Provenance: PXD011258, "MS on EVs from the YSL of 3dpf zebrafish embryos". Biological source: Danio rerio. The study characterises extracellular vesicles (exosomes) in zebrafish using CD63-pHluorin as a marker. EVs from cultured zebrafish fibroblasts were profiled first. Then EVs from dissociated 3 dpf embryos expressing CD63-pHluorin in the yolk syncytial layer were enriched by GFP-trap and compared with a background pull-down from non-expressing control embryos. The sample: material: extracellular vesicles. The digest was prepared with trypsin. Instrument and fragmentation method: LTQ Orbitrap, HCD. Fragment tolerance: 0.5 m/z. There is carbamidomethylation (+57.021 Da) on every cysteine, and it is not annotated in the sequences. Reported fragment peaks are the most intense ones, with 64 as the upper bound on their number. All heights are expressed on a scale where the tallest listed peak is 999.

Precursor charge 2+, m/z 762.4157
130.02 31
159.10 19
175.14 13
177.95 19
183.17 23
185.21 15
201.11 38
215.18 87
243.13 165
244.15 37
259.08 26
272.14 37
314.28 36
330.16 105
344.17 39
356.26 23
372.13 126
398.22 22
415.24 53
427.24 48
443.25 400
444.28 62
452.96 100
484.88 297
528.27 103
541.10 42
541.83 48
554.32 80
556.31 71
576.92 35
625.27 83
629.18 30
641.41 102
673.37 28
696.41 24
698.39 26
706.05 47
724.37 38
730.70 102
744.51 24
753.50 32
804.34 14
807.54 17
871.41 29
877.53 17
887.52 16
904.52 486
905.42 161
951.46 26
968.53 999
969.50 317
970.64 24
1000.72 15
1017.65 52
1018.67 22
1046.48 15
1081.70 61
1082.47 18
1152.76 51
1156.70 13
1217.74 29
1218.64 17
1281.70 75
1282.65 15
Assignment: IEEAIPMVSGPKPR, almost certain
Modifications: none; Chemical formula: C67H114N18O20S; Calculated mass: 1522.8177 Da; Bonds covered: 10 of 13; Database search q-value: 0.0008; Source protein: Vitellogenin 7 precursor (vtg7, A3KMS4); Position in protein: 748-761; Species: Danio rerio
Peak assignments: {"175.14": "y1 +R", "272.14": "y2 +P", "554.32": "y5 +GPK", "641.41": "y6 +S", "871.41": "y8 +MV", "968.53": "y9 +P", "484.88": "y9^2", "1081.70": "y10 +I", "1152.76": "y11 +A", "576.92": "y11^2", "1281.70": "y12 +E", "706.05": "y13^2 +E", "243.13": "b2 +IE", "372.13": "b3 +E", "443.25": "b4 +A", "556.31": "b5 +I", "427.24": "y8-18^2", "951.46": "y9-17", "215.18": "a2", "344.17": "a3", "415.24": "a4", "528.27": "a5", "625.27": "a6", "753.50": "precursor-18^2", "444.28": "b4 iso1", "969.50": "y9 iso1", "1282.65": "y12 iso1"}